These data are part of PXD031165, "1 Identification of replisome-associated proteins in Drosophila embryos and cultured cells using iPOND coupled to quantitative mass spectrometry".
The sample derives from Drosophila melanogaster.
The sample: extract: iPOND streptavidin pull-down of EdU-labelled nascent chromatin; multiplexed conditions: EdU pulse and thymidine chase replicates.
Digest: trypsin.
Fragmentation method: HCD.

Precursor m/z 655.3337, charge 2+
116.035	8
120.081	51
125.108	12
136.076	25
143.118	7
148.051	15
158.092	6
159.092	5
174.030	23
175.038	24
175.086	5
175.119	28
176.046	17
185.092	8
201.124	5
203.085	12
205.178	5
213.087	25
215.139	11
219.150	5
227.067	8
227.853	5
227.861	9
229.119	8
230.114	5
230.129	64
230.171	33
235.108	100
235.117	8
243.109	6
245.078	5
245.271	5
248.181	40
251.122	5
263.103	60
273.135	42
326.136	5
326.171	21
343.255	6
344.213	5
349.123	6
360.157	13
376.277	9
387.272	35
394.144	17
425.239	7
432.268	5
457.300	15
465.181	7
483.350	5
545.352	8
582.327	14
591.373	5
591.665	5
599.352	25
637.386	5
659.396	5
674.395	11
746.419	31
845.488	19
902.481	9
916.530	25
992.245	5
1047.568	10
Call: DFMAVFPDLVR [99%]
Chemical formula: C61H92N14O16S; Theoretical neutral mass: 1308.6536 Da; Precursor error: -0.6 ppm; Explained intensity: 51%; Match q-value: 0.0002; Protein: Farnesyl pyrophosphate synthase (Fpps, Q7KN61); Stretches of unproven order: D1-F2, P7-D8, L9-V10
Fragment annotation:
120.08,imm. F
158.09,y1-NH3
175.12,y1
185.09,internal PD-CO
201.12,internal DL-CO
203.09,internal MA
213.09,internal PD
229.12,internal DL
235.11,a2
263.10,b2
326.17,internal PDL
360.16,internal FPD
387.27,y3
394.14,b3
425.24,internal PDLV
465.18,b4
582.33,y5-NH3
599.35,y5
746.42,y6
845.49,y7
916.53,y8
1047.57,y9